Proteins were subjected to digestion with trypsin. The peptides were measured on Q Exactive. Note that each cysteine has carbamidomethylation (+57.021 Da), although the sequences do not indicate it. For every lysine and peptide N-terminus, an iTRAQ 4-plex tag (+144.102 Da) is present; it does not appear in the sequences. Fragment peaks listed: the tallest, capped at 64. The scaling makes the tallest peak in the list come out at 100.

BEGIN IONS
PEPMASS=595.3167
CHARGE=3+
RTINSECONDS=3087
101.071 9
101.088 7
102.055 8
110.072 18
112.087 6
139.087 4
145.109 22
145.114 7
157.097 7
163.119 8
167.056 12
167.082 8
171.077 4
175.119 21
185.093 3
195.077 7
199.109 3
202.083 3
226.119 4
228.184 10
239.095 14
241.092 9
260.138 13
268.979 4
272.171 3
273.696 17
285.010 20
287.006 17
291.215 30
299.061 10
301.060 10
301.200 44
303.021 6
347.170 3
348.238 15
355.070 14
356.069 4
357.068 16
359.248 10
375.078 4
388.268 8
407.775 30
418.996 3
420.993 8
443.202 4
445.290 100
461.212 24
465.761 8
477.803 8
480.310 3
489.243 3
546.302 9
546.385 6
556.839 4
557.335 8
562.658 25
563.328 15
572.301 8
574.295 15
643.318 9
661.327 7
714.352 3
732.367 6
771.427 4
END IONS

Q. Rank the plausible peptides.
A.
#1 DSNLSAAS(ph)PKPGK | 99%

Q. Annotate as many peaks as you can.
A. tag ion 145.109 | internal-SN 202.083 | b1 260.138 | y1 291.215 | b2 347.170 | y2 348.238 | y4 2+ 359.248 | y5 2+ 407.775 | b3-H2O 443.202 | y3 445.290 | b3 461.212 | y7-H3PO4 2+ 477.803 | a4 546.302 | y9-H3PO4 2+ 556.839 | parent-H3PO4 3+ 562.658 | b4 574.295 | b5-H2O 643.318 | b5 661.327 | b6-H2O 714.352 | b6 732.367

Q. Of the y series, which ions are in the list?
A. y1, y2, y3, y4 and y5.